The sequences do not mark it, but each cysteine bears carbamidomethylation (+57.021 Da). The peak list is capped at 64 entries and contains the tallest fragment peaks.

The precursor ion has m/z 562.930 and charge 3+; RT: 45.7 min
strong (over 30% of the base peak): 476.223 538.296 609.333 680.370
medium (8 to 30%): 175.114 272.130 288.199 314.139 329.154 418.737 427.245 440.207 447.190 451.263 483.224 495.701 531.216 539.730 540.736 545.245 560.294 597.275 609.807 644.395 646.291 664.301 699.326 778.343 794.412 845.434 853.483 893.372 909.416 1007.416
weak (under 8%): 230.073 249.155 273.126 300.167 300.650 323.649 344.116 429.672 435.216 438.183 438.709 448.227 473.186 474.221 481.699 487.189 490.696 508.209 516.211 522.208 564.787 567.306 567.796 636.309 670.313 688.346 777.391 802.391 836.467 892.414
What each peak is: y5+ at 609.33 | y4+ at 538.30 | y6+ at 680.37 | b4+ at 476.22 | b8+ at 893.37 | b6+ at 664.30 | y3+ at 451.26 | y11-H2O++ at 597.28 | y13-H2O++ at 699.33 | y7+ at 794.41 | b5-H2O+ at 545.25 | b8++ at 447.19 | b2+ at 272.13 | b6-H2O+ at 646.29 | b10-NH3++ at 531.22 | b9-NH3++ at 495.70 | b7+ at 778.34 | b10++ at 539.73 | y2+ at 288.20 | b3+ at 329.15 | b9+ at 1007.42 | b6-H2O++ at 323.65 | a4+ at 448.23 | int NDN at 344.12 | y8-NH3+ at 892.41 | y7-NH3+ at 777.39 | a6+ at 636.31 | b5-H2O++ at 273.13 | b8-H2O++ at 438.18
Candidate: RDGFSTNDNAASYLR - 0.99
Formula: C70H107N23O26 | From protein: Internal virion protein (gp37, A9J7C5) | Taxon: Pseudomonas phage

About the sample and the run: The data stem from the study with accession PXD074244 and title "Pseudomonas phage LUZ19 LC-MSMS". The sample derives from Pseudomonas phage LUZ19. Proteins were cut into peptides with trypsin. Instrument = impact II.